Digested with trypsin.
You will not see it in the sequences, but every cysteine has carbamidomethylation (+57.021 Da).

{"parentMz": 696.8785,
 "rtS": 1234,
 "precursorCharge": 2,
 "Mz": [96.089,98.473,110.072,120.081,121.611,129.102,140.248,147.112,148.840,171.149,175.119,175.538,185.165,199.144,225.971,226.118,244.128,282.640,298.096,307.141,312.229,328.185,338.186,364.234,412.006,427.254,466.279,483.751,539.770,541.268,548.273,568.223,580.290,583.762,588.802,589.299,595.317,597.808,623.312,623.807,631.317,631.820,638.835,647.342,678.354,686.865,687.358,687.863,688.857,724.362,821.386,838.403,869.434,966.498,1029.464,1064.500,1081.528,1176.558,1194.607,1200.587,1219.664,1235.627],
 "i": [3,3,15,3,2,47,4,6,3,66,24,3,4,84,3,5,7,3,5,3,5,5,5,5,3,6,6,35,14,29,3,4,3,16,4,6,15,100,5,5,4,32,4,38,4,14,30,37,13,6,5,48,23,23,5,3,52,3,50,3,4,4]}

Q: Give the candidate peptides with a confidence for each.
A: VVIDKNEEKYR, probability 99%

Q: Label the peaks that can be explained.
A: y9++ = 597.81, b2 = 199.14, a2 = 171.15, y8 = 1081.53, y9 = 1194.61, y6 = 838.40, y10++ = 647.34, parent-H2O++ = 687.86, y7++ = 483.75, y8++ = 541.27, y1 = 175.12, y7 = 966.50, y4 = 595.32, DK internal = 244.13, y9-NH3++ = 589.30, y5 = 724.36, b4 = 427.25, y3 = 466.28, y6-NH3 = 821.39, b3 = 312.23, y2 = 338.19, VID internal = 328.19, y10-NH3++ = 638.84, y9-H2O++ = 588.80, y8-NH3 = 1064.50

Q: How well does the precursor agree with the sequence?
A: The calculated value is m/z 696.8777, and the resulting error is +1.1 ppm.

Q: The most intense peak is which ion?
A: The peak at m/z 597.808 is the ion y9++, which here means the last 9 residues (IDKNEEKYR), charge 2+.